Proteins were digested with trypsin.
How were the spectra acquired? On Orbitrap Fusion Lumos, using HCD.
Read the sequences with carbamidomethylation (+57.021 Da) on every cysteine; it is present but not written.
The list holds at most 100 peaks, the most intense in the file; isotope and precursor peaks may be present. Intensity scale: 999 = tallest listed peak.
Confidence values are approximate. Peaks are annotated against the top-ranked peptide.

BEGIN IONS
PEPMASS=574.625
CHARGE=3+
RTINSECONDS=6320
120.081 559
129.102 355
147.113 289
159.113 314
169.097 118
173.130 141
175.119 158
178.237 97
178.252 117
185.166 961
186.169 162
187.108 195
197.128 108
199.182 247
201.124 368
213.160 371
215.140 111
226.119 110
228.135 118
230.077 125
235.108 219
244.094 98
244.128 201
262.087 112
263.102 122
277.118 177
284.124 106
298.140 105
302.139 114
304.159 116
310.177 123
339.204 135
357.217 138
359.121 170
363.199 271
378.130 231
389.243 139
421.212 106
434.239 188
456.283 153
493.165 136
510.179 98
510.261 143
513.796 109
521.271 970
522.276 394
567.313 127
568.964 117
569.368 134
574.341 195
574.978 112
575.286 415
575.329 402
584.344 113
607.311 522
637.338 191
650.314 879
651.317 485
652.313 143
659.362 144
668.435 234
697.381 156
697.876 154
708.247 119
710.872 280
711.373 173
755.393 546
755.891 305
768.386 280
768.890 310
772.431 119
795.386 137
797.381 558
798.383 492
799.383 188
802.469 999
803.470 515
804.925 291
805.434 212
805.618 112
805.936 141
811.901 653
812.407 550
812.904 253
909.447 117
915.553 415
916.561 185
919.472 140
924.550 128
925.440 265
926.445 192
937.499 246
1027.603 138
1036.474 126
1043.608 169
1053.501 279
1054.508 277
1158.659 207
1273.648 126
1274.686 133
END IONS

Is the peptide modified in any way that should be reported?
No reportable modification.

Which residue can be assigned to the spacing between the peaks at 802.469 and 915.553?
The distance between the peaks is 113.084, which fits the residue mass of leucine or isoleucine (L/I), 113.084.

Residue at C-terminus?
Lysine, symbol K.

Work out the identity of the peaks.
y1 +K at 147.113, y3 +LE at 389.243, y7 at 802.469, y8 +I at 915.553, y9 +Q at 1043.608, y11++ +DD at 637.338, y12++ +F at 710.872, y13++ +D at 768.386, y14++ +S at 811.901, b2 +VS at 187.108, b3 +D at 302.139, y1-H2O at 129.102, y9-NH3++ at 513.796, b2-H2O at 169.097, b3-H2O at 284.124, a2 at 159.113, internal-LDK at 357.217, internal-DDQ at 359.121, internal-DFD at 378.130, immonium F at 120.081, y12++ isotope at 711.373, y13++ isotope at 768.890, y7 isotope at 803.470, y14++ isotope at 812.407, y14++ 2nd isotope at 812.904, y8 isotope at 916.561

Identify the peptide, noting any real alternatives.
VSDFDDQIGLDKLEK (99%)
Likely co-fragmented peptide: IVDKLVQQFESASTR, charge 3, m/z 574.31; its peaks: y1 at 175.119, b2 at 213.160, y3 at 363.199, y4 at 434.239, b4 at 456.283, y5 at 521.271, b5 at 569.368, y6 at 650.314, b6 at 668.435, y7 at 797.381, b8 at 924.550, y8 at 925.440, y9 at 1053.501